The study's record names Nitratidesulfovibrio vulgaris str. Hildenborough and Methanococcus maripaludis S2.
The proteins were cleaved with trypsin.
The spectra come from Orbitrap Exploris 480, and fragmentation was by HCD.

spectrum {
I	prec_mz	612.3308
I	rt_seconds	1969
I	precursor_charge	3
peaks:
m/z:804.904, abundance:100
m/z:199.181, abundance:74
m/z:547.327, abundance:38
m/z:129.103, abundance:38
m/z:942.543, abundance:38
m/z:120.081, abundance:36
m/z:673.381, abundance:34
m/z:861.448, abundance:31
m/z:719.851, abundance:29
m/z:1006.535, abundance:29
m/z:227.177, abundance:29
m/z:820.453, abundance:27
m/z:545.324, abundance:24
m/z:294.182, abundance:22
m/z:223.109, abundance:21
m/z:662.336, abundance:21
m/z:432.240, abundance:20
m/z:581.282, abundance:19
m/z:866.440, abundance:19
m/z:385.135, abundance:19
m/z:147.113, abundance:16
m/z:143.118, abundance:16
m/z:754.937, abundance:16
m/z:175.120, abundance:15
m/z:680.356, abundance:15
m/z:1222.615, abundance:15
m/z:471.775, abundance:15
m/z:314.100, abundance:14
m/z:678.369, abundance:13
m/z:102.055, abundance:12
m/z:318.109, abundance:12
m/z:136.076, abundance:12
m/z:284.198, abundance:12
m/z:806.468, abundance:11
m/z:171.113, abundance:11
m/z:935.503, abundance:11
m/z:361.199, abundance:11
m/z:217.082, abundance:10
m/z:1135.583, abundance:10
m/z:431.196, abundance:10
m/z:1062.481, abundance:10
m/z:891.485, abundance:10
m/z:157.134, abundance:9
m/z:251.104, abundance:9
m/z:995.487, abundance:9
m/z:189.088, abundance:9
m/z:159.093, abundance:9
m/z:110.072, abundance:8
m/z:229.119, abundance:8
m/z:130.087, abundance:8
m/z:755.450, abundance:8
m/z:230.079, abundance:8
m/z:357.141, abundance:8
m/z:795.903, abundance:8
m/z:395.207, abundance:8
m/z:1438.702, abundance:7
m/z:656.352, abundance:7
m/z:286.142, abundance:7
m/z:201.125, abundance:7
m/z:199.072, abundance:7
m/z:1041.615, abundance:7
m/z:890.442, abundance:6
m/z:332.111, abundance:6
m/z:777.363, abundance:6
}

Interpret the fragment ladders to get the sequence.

Precursor at m/z 612.3308 and 3+, hence neutral mass 1833.971 Da.

y ladder (C-terminus first), start = water + proton (19.018):
y1 147.113: +128.095 = K
y2 294.182: +147.069 = F
y? 547.327: +253.145 = a gap that may be P + R (this step gives no order)
y? 678.369: +131.042 = M
y? 806.468: +128.099 = K
y? 935.503: +129.035 = E
y? 1006.535: +71.032 = A
y? 1135.583: +129.048 = E
y? 1222.615: +87.032 = S
y? 1438.702: +216.087 = a gap that may be C + L/I, or D + T, or E + S (this step gives no order)
Step from the last y ion to MH+: 396.28 = unidentified residues

We read the b series from the N-terminus, starting from a proton (1.007):
b2 227.177: +226.170 = maybe L/I + L/I
b3 284.198: +57.021 = G

From b 284.198, y 1438.702 and the neutral mass: 113.09 = L/I

Partial sequence: <226.170>GL<216.087>SEAEKM<253.145>FK. L = Leu or Ile.

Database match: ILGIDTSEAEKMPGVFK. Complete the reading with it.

- IL: calculated 226.168, observed 226.170
- DT: calculated 216.075, observed 216.087
- PGV: calculated 253.143, observed 253.145
Calculated mass 1833.955 Da; observed 1833.971 Da.

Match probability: 99%
Peak annotations:
m/z 102.055: immonium E
m/z 120.081: immonium F
m/z 129.103: y1-H2O
m/z 130.087: y1-NH3
m/z 143.118: internal LG-CO
m/z 147.113: y1
m/z 171.113: internal LG
m/z 189.088: internal TS
m/z 199.181: a2
m/z 201.125: internal ID-CO
m/z 227.177: b2
m/z 229.119: internal ID
m/z 284.198: b3
m/z 286.142: internal GID
m/z 294.182: y2
m/z 547.327: y5
m/z 662.336: y12++
m/z 678.369: y6
m/z 719.851: y13++
m/z 795.903: y15-H2O++
m/z 804.904: y15++
m/z 806.468: y7
m/z 861.448: y16++
m/z 935.503: y8
m/z 1006.535: y9
m/z 1135.583: y10
m/z 1222.615: y11
m/z 1438.702: y13
Likely co-fragmented peptide: ESDAFQLAWR, 2+, precursor 611.80. Ions: y1 175.120, b2 217.082, b3 332.111, y2 361.199, y3 432.240, y4 545.324, y5 673.381, y6 820.453, y7 891.485